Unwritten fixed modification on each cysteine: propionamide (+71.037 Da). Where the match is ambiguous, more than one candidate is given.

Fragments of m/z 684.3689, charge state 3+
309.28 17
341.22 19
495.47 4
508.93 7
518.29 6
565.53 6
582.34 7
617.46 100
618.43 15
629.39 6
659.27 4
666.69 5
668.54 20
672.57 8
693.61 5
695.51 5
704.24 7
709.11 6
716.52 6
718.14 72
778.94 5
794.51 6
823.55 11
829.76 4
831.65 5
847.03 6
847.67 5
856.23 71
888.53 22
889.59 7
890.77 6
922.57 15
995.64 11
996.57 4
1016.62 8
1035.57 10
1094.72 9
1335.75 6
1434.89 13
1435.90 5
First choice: LVQPGPTTQIQGDVPFTPR, confident
Formula: C92H147N25O28
Mass error: +0.1 ppm
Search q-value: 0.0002
Observed mass: 2050.085 Da
Order taken from the database: L1-Q3, P4-G5, P6-T7, G12-D13, P15-R19
Labelled peaks:
309.28 17 y5++
341.22 19 b3
495.47 4 b5
508.93 7 y9++
518.29 6 b10++
565.53 6 y10++
582.34 7 b11++
617.46 100 y5
618.43 15 y5 13C
629.39 6 y11++
659.27 4 ?
666.69 5 ?
668.54 20 b13++
672.57 8 ?
693.61 5 b7
695.51 5 ?
704.24 7 ?
709.11 6 b14-H2O++
716.52 6 y6
718.14 72 b14++
778.94 5 y14++
794.51 6 b8
823.55 11 ?
829.76 4 ?
831.65 5 ?
847.03 6 y16-H2O++
847.67 5 ?
856.23 71 y16++
888.53 22 y8
889.59 7 y8 13C
890.77 6 ?
922.57 15 b9
995.64 11 ?
996.57 4 ?
1016.62 8 y9
1035.57 10 b10
1094.72 9 ?
1335.75 6 b13
1434.89 13 b14
1435.90 5 b14 13C

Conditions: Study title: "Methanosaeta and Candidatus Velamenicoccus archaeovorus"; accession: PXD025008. Recorded for this sample: run type: fraction series; organism: Methanosaeta and Candidatus Velamenicoccus archaeovorus (enrichment culture); material: cells; medium: methanogenic medium with limonene as carbon source; extract: 10 000 S pellet (10kS cells); fraction: gel slice 04. Proteolysis: trypsin. Spectra were recorded on LTQ Orbitrap Velos using CID fragmentation. Low-resolution MS/MS; allow 0.5 m/z on fragment masses.